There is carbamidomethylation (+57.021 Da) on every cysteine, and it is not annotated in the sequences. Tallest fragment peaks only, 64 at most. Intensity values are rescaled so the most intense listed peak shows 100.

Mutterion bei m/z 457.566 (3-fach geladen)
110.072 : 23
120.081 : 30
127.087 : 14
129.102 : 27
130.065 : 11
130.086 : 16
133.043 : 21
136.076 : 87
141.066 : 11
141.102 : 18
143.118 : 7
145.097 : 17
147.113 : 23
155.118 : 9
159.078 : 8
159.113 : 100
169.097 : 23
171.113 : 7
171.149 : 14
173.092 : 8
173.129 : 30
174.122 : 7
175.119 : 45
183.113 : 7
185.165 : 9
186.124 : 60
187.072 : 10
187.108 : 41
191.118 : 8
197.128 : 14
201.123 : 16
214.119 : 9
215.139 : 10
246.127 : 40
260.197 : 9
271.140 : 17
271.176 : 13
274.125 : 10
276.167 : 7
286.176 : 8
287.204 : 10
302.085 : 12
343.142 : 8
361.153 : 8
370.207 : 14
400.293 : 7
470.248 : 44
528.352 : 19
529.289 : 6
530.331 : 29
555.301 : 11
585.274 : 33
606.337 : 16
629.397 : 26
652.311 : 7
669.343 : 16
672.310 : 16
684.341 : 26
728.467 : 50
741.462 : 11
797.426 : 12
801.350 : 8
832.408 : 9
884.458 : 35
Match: NVCLSLVDGHTR
Match probability: 0.99
Next best: none
PTMs: only the fixed ones
Chemical formula: C56H95N19O19S
Monoisotopic mass: 1369.6772 Da
Bonds covered: 8 of 11
Observed mass: 1369.676 Da
Order taken from the database: N1-V2, C3-L4, G9-H10
Fragment annotation:
m/z 110.072: imm(H)
m/z 133.043: imm(C(cam))
m/z 175.119: y1
m/z 186.124: a2
m/z 214.119: b2
m/z 276.167: y2
m/z 343.142: CLS-H2O internal
m/z 361.153: CLS internal
m/z 470.248: y4
m/z 585.274: y5
m/z 669.343: b6-H2O
m/z 684.341: y6
m/z 797.426: y7
m/z 884.458: y8

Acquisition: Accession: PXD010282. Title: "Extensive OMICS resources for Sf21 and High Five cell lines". Species listed for the study: Spodoptera frugiperda and Trichoplusia ni. The proteins underwent trypsin digestion. Fragment peaks have been charge-reduced to 1+ wherever their charge could be determined.